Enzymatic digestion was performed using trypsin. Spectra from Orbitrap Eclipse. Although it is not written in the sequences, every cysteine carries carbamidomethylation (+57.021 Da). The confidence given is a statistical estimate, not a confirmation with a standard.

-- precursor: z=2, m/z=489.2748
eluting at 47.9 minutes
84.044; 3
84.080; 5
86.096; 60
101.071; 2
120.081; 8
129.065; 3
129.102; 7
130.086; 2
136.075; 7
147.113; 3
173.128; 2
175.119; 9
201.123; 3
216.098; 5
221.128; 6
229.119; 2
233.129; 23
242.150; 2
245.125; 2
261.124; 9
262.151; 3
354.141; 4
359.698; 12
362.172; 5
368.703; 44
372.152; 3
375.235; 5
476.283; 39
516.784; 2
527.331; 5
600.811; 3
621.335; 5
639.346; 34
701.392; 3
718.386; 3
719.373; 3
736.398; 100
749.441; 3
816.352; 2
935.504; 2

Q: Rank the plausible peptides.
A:
* AGIPYTLSR (confidence 99%)

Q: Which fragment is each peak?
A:
86.096  imm(L/I)
101.071  a2
129.065  b2
136.075  imm(Y)
173.128  LS-CO internal
175.119  y1
201.123  LS internal
233.129  PY-CO internal
242.150  b3
245.125  y2-NH3
261.124  PY internal
262.151  y2
359.698  y6-H2O++
362.172  PYT internal
368.703  y6++
375.235  y3
476.283  y4
621.335  y5-H2O
639.346  y5
718.386  y6-H2O
719.373  y6-NH3
736.398  y6

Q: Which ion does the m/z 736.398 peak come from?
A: mz=736.398; ion=y6; description=the last 6 residues (PYTLSR), charge 1+

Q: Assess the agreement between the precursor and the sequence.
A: Expected m/z 489.2744; deviation +0.9 ppm.

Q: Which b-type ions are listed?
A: b2 and b3.

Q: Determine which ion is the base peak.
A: The ion y6 gives the peak at m/z 736.398; it corresponds to the last 6 residues (PYTLSR), charge 1+.